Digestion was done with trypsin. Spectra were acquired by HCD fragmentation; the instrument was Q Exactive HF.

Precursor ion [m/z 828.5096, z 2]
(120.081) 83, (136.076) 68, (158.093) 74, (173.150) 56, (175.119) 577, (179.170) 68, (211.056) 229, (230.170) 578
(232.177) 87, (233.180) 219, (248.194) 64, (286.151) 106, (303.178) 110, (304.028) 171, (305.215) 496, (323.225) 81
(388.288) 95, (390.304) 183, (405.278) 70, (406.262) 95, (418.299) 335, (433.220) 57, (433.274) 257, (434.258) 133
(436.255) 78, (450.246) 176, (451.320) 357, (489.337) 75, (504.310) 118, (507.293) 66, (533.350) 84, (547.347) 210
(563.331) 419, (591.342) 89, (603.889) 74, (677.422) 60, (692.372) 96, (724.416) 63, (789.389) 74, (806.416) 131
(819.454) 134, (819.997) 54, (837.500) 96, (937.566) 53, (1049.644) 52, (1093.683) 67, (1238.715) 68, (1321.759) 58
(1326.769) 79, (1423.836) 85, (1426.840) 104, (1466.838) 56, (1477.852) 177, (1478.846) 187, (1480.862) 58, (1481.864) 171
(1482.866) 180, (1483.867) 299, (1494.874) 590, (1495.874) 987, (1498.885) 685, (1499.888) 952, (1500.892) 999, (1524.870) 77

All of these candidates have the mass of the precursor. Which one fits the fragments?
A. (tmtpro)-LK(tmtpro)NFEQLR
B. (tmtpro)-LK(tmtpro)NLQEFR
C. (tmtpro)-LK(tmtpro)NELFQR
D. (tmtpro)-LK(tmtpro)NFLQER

Select C ((tmtpro)-LK(tmtpro)NELFQR).

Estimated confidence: confident
Ion assignments: {"imm F": 120.081, "y1-NH3": 158.093, "y1": 175.119, "y2-NH3": 286.151, "y2": 303.178, "tag ion": 305.215, "a1": 390.304, "b1": 418.299, "y3-NH3": 433.220, "y3": 450.246, "b4^2": 547.347, "y4": 563.331, "b5^2": 603.889, "b6^2": 677.422, "y5": 692.372, "y6-NH3": 789.389, "y6": 806.416, "precursor-NH3^2": 819.997, "b4": 1093.683, "y7": 1238.715}